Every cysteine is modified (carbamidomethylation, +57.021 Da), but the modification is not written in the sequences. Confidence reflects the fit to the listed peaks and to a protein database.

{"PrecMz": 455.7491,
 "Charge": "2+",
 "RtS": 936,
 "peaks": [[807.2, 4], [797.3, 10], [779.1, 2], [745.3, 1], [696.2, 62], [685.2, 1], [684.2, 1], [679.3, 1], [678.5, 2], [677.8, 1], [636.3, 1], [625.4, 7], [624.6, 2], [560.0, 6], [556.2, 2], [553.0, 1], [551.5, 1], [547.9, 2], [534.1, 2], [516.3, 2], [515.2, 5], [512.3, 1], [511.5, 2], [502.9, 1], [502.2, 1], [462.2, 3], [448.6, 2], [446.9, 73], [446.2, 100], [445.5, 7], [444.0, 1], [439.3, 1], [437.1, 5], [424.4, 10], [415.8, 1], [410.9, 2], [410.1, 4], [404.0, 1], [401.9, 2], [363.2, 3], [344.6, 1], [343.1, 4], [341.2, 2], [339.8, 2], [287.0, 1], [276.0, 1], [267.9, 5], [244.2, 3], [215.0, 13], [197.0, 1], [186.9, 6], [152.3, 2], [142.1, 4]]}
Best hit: LTAYVSEK
Conf.: firm
Mods: none | Formula: C41H67N9O14 | Intensity explained: 46% | Backbone bonds with an ion: 5 of 7 | Protein match: Glutamate dehydrogenase (C8U37_101216, A0A2T5IRC4) | Position in protein: 291-298 | Observed mass: 909.484 Da | Residues the ladder does not order: S6-K8
Identified fragments: b2 = 215.0, b3-H2O = 267.9, y3 = 363.2, precursor-H2O++ = 446.9, y4 = 462.2, y5 = 625.4, y6 = 696.2, y7 = 797.3

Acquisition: The sample material stems from Trichococcus patagoniensis. Recorded for this sample: strain: DSM 18806T; material: cells; treatment: growth at 30 °C; extract: French press lysate, in-gel tryptic digest; fraction: gel slice b. Cleaved with trypsin. For these measurements the instrument was LTQ Orbitrap and fragmentation was done by CID. Expect fragment mass errors of up to 0.5 m/z.